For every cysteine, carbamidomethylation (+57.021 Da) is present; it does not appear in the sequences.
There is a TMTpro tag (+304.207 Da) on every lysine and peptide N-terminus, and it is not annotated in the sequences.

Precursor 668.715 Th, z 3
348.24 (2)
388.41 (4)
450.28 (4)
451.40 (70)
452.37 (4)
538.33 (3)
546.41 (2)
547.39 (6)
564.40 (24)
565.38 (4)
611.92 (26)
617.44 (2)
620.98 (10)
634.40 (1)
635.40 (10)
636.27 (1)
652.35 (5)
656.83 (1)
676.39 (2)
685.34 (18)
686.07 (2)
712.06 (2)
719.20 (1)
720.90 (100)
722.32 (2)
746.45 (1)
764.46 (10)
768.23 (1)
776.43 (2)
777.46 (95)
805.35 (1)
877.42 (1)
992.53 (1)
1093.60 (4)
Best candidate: FLSPQDTFEALK
Estimated confidence: 99%
Mods: only the fixed ones
Formula: C81[13C]14H148N16[15N]4O26
Intensity explained: 45%
Source protein: RNA-binding protein 12 (RBM12, Q9NTZ6)
Location: 350-361
Taxon: Homo sapiens
Order not fixed by the main ion series: F1-L2, P4-D6
Interpreted peaks: 451.40 is y1 +K | 564.40 is y2 +L | 635.40 is y3 +A | 764.46 is y4 +E | 565.38 is b2 +FL | 652.35 is b3 +S | 992.53 is b6 +PQD | 1093.60 is b7 +T | 620.98 is b8++ +F | 685.34 is b9++ +E | 617.44 is y3-H2O | 538.33 is b7-H2O++ | 611.92 is b8-H2O++ | 676.39 is b9-H2O++ | 636.27 is y3 isotope

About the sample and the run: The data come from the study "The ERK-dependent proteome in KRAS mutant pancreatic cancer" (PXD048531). Sample species: Homo sapiens. Conditions of this sample: material: cultured cells; health: pancreatic ductal adenocarcinoma (KRAS mutant); extract: total peptides (global proteome); multiplexed conditions: SCH772984 1 uM vs vehicle (DMSO), 1 h and 24 h; fraction: 15. The protein sample was treated with trypsin for digestion. How were the spectra acquired? On Orbitrap Fusion Lumos, using CID. Fragment tolerance: 0.5 m/z.